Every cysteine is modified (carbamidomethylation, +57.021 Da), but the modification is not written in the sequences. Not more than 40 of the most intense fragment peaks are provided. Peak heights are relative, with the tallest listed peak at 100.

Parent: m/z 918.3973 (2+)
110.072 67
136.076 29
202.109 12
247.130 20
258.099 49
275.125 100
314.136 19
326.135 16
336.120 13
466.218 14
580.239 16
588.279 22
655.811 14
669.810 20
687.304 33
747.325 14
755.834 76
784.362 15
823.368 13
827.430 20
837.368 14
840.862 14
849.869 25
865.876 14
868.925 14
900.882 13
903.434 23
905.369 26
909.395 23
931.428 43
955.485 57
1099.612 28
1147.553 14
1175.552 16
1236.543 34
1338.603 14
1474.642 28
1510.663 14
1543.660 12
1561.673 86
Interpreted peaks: {"326.135": "y3 +YGS", "905.369": "y8", "1474.642": "y12", "1561.673": "y13 +S", "849.869": "y14(2+) +H", "275.125": "b2 +HH", "784.362": "b6", "931.428": "b7 +F", "466.218": "b7(2+)", "1175.552": "b9 +PF", "588.279": "b9(2+)", "1338.603": "b10 +Y", "669.810": "b10(2+)", "1510.663": "b12 +GD", "755.834": "b12(2+)", "837.368": "b13(2+) +Y", "865.876": "b14(2+) +G", "1543.660": "y13-H2O", "840.862": "y14-H2O(2+)", "747.325": "b12-NH3(2+)", "247.130": "a2", "903.434": "a7", "1147.553": "a9", "909.395": "prec-H2O(2+)", "336.120": "int(YGD)", "580.239": "int(PFYGD)", "110.072": "Imm-H", "136.076": "Imm-Y"}
Leading candidate: HHSHREFPFYGDYGS
How sure: high, 99%
Other candidates: none found
Mods: none
Formula: C84H106N24O24
Theoretical neutral mass: 1834.7812 Da
Precursor error: -0.6 ppm
Bonds covered: 10 of 14
Protein match: Histatin-1 (HTN1, P15515)
Position in protein: 37-51
Protein's organism: Homo sapiens
Neutral mass: 1834.780 Da
Residues the ladder does not order: H4-E6, P8-F9, G11-D12

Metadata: This sample is of Homo sapiens origin. Sample details: material: stimulated saliva; extract: LysC and trypsin digest; method: nano-LC C18 reversed phase, Q Exactive HF, top12 DDA HCD. Dissociation method: HCD.